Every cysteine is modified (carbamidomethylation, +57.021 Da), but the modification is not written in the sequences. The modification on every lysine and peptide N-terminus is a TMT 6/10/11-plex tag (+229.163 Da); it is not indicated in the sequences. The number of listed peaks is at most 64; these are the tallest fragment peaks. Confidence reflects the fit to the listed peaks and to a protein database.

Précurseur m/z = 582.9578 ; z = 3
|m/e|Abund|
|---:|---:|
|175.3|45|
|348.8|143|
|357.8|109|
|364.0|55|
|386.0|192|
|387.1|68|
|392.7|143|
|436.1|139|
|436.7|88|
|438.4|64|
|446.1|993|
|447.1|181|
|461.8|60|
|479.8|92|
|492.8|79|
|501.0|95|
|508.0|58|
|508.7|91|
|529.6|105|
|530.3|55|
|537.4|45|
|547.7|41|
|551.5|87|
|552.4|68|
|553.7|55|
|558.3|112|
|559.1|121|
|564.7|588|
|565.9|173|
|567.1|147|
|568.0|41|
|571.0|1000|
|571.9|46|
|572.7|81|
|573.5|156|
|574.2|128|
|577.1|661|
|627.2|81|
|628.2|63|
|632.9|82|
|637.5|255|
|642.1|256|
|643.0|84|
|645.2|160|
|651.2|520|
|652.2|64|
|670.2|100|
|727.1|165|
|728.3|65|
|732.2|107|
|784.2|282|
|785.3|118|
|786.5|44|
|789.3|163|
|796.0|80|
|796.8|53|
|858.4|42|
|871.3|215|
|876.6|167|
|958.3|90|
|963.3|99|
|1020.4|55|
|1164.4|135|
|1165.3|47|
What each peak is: 364.0 y7^2+; 392.7 y8^2+; 436.1 y9^2+; 446.1 y4; 447.1 y4 13C; 479.8 y10^2+; 501.0 b3; 508.0 y11^2+; 551.5 y12^2+; 558.3 b4; 577.1 parent-18^3+; 627.2 b5-18; 642.1 b13-18^2+; 645.2 b5; 651.2 b13^2+; 670.2 y6; 727.1 y7; 728.3 y7 13C; 732.2 b6; 784.2 y8; 785.3 y8 13C; 789.3 b7; 858.4 b8-18; 871.3 y9; 958.3 y10; 963.3 b9; 1020.4 b10; 1164.4 b12; 1165.3 b12 13C
Interpretation: GTLGSSGSSGGSHPSSR
ID confidence: very high
Mods: only the fixed ones
Calculated mass: 1745.8495 Da
Error: +1.2 ppm
Bonds covered: 11 of 16
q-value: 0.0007
Measured neutral mass: 1745.852 Da

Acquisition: Species listed for the study: Homo sapiens and Mus musculus. Recorded for this sample: material: hippocampus; tmt channels: Ubqln2 knockout and wild type littermates mixed; method: TMT10-plex SPS-MS3, Orbitrap Fusion; fraction: 12. Proteins were digested with trypsin. Fragment ions were generated by CID. Fragment m/z values are accurate only to about 0.5.